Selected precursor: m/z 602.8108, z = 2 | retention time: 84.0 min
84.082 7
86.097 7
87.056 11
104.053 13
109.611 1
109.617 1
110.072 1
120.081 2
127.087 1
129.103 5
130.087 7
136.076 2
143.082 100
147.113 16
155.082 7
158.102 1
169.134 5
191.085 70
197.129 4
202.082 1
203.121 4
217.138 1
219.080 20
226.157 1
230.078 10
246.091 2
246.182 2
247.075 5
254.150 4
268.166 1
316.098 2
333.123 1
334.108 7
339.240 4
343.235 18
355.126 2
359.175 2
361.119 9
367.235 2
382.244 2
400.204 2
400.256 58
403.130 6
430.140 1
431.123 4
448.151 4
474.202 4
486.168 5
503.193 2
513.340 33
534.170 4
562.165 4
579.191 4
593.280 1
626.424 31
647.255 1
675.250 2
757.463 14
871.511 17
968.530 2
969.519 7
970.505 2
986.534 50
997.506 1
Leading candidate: SMDNMLLGPVK [99%]
Modified residues: none
Elemental formula: C51H89N13O16S2
Monoisotopic mass: 1203.5992 Da
Share of listed intensity explained: 75%
Backbone bonds with an ion: 9 of 10
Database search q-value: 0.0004
Measured neutral mass: 1203.607 Da
Peptide ends: one end was not made by the enzyme
Interpreted peaks: 84.082 K-NH3 immonium, 86.097 L/I immonium, 87.056 N immonium, 104.053 M immonium, 127.087 int. GP-CO, 129.103 y1-H2O, 130.087 y1-NH3, 147.113 y1, 155.082 int. GP, 169.134 int. PV-CO, 191.085 a2, 197.129 int. PV, 202.082 int. DN-CO, 219.080 b2, 230.078 int. DN, 246.091 int. NM, 246.182 y2, 247.075 int. MD, 254.150 int. GPV, 268.166 int. LGP, 316.098 b3-H2O, 334.108 b3, 343.235 y3, 359.175 int. NML, 361.119 int. MDN, 367.235 int. LGPV, 382.244 y4-H2O, 400.256 y4, 430.140 b4-H2O, 431.123 b4-NH3, 448.151 b4, 474.202 int. DNML, 513.340 y5, 562.165 b5-NH3, 579.191 b5, 626.424 y6, 675.250 b6-NH3, 757.463 y7, 871.511 y8, 968.530 y9-H2O, 986.534 y9

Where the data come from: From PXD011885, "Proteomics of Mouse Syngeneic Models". Organism(s): Mus musculus. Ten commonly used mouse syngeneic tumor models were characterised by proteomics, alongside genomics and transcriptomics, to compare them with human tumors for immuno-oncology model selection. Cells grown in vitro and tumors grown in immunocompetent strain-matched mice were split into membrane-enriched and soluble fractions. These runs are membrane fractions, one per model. Conditions of this sample: strain: A20; tumor type: B cell lymphoma; extract: membrane-enriched fraction. The digestion used trypsin. These are HCD spectra acquired on Q Exactive.